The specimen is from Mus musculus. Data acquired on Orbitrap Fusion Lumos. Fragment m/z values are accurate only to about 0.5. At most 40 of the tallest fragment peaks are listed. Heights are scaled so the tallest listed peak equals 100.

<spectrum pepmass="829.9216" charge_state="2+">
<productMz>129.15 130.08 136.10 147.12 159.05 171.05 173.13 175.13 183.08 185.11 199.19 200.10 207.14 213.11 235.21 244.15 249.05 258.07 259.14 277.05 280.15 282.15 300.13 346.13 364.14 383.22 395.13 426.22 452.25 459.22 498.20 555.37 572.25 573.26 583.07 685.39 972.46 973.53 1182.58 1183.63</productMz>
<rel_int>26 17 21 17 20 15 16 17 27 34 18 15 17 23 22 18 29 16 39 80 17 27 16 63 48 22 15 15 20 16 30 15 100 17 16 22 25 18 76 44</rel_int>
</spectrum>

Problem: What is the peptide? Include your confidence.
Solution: M[Oxidation]ESLPLGDDLPSLQK
Est. probability: 0.99
Lower-ranked matches: -

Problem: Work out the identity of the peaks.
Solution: 129.15 -> y1-H2O; 147.12 -> y1; 249.05 -> a2; 258.07 -> y2-NH3; 259.14 -> b2-H2O; 277.05 -> b2; 346.13 -> b3-H2O; 364.14 -> b3; 459.22 -> b4-H2O; 555.37 -> y5-NH3; 572.25 -> y5; 573.26 -> y5 isotope; 685.39 -> y6; 972.46 -> y9; 973.53 -> y9 isotope; 1182.58 -> y11; 1183.63 -> y11 isotope

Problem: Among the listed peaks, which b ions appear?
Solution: b2 and b3.

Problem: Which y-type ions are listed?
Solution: y1, y5, y6, y9 and y11.